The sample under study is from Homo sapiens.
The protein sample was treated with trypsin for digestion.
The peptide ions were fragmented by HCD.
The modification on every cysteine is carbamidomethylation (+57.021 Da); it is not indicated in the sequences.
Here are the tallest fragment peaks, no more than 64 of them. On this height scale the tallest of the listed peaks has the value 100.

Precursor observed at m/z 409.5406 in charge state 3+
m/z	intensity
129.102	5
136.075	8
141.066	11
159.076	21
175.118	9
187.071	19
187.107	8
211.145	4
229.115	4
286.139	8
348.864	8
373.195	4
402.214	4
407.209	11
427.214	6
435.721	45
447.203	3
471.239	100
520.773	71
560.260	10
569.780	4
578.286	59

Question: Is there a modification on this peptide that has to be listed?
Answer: The answer is no.

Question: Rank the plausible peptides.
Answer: {"ADVAGPRPCQR": "confident, 99%"}

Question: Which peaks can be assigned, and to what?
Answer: 175.118 (y1 +R), 560.260 (y4 +PCQ), 407.209 (y6^2 +PR), 435.721 (y7^2 +G), 471.239 (y8^2 +A), 520.773 (y9^2 +V), 578.286 (y10^2 +D), 187.071 (b2 +AD), 286.139 (b3 +V), 159.076 (a2)

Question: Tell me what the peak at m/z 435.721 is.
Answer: Assignment for m/z 435.721: y7^2, i.e. the last 7 residues (GPRPCQR), charge 2+.

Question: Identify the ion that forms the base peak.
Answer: The peak at m/z 471.239 is y8^2: the last 8 residues (AGPRPCQR), charge 2+.

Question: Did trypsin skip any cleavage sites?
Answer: There are none.